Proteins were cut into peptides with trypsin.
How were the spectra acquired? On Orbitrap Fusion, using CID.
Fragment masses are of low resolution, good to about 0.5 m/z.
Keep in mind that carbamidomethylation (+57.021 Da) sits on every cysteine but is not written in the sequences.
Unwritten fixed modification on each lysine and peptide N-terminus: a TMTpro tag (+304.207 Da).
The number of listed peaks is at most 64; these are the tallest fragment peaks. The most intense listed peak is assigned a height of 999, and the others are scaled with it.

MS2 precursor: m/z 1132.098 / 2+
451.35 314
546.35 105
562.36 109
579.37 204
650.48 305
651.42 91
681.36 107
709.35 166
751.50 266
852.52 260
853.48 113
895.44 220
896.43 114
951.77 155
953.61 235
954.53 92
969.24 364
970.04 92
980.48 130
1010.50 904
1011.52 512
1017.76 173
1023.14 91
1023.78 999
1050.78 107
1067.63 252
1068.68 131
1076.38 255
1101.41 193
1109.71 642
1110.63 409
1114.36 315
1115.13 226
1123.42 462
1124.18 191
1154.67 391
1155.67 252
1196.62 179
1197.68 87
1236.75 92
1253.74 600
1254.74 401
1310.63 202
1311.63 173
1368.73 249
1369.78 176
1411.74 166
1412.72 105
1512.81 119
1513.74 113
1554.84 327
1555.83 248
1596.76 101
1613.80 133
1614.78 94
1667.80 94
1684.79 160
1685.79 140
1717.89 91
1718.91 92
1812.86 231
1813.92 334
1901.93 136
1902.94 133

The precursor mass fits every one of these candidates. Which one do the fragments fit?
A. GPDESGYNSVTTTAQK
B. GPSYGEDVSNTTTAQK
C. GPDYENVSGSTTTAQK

GPSYGEDVSNTTTAQK, candidate B.

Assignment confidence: 99%
Identified fragments:
451.35  y1+
546.35  b3+
562.36  y2-NH3+
579.37  y2+
650.48  y3+
651.42  y3+ isotope
681.36  a4+
709.35  b4+
751.50  y4+
852.52  y5+
853.48  y5+ isotope
895.44  b6+
896.43  b6+ isotope
951.77  y15++
953.61  y6+
954.53  y6+ isotope
1010.50  b7+
1011.52  b7+ isotope
1067.63  y7+
1068.68  y7+ isotope
1109.71  b8+
1110.63  b8+ isotope
1123.42  p-H2O++
1154.67  y8+
1155.67  y8+ isotope
1196.62  b9+
1197.68  b9+ isotope
1236.75  y9-NH3+
1253.74  y9+
1254.74  y9+ isotope
1310.63  b10+
1311.63  b10+ isotope
1368.73  y10+
1369.78  y10+ isotope
1411.74  b11+
1412.72  b11+ isotope
1512.81  b12+
1513.74  b12+ isotope
1554.84  y12+
1555.83  y12+ isotope
1596.76  b13-NH3+
1613.80  b13+
1614.78  b13+ isotope
1667.80  b14-NH3+
1684.79  b14+
1685.79  b14+ isotope
1717.89  y13+
1718.91  y13+ isotope
1812.86  b15+
1901.93  y15+
1902.94  y15+ isotope